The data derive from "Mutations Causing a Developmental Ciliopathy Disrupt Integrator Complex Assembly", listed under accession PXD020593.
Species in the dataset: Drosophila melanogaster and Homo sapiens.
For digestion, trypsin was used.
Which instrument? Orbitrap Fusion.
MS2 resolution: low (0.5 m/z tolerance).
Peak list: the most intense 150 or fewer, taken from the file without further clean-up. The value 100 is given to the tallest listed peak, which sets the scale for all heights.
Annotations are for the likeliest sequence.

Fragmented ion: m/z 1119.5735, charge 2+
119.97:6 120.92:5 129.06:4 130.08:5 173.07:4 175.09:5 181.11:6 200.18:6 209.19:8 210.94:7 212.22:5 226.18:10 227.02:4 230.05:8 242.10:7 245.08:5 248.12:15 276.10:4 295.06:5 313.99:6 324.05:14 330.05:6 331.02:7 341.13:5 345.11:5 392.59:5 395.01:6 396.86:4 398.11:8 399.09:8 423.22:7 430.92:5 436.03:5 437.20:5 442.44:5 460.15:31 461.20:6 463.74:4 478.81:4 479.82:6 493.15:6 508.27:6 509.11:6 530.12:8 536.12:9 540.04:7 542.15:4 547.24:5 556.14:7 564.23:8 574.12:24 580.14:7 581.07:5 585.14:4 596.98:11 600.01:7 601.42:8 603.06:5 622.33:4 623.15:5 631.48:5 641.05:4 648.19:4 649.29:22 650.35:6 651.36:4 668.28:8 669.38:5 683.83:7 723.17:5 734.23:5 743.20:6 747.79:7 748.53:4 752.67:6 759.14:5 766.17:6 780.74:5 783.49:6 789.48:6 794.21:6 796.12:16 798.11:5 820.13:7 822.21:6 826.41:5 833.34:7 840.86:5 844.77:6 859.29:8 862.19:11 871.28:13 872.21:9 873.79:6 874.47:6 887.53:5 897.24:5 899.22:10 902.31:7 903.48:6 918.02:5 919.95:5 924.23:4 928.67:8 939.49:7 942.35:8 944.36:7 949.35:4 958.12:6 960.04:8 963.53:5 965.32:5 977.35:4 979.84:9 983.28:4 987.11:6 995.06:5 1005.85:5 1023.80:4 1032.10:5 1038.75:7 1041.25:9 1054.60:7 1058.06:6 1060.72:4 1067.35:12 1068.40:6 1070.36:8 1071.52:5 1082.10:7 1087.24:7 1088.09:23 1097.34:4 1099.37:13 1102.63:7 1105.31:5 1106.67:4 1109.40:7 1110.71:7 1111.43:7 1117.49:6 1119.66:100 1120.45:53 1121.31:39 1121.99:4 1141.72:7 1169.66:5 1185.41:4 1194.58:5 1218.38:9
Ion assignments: y2 at 248.12; b3 at 324.05; a4 at 395.01; b4 at 423.22; y4 at 460.15; y4 iso1 at 461.20; b5 at 536.12; y5 at 574.12; b6 at 649.29; b6 iso1 at 650.35; b7 at 796.12; y8 at 871.28; y8 iso1 at 872.21; b8 at 897.24; y9 at 942.35; b10 at 1067.35; b10 iso1 at 1068.40; y10 at 1070.36; y10 iso1 at 1071.52; prec-H2O 2+ at 1110.71
Likeliest peptide: HADVLIM(ox)TGLTQAPTVNPDTK - secure
Modified residues: oxidation on M7
Molecular formula: C96H160N26O33S
Monoisotopic mass: 2237.1362 Da
Error: -1.7 ppm
Share of listed intensity explained: 19%
Bond coverage: 13 of 20
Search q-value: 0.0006
From protein: Integrator complex subunit 9 (IntS9, Q95TS5)
Measured neutral mass: 2237.132 Da